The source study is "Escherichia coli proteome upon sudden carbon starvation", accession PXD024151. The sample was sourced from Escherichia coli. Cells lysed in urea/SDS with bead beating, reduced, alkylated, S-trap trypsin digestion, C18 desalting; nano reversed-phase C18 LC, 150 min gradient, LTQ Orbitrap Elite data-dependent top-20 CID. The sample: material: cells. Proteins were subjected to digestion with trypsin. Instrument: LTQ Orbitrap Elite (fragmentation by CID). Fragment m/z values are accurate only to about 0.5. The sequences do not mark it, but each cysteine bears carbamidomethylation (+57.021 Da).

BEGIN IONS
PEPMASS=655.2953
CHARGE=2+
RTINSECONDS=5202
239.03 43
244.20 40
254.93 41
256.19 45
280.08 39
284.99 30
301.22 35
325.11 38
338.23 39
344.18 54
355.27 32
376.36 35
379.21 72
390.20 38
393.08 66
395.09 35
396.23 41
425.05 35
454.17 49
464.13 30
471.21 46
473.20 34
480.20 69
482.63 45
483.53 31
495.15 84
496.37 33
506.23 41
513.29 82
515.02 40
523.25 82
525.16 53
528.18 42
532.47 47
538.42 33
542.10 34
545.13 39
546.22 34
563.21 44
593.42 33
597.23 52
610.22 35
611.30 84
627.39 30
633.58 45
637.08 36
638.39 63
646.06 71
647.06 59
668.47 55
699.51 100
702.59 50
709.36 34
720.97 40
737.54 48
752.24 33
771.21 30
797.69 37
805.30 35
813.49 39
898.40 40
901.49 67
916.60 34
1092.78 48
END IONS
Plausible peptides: none found
Precursor neutral mass: 1308.576 Da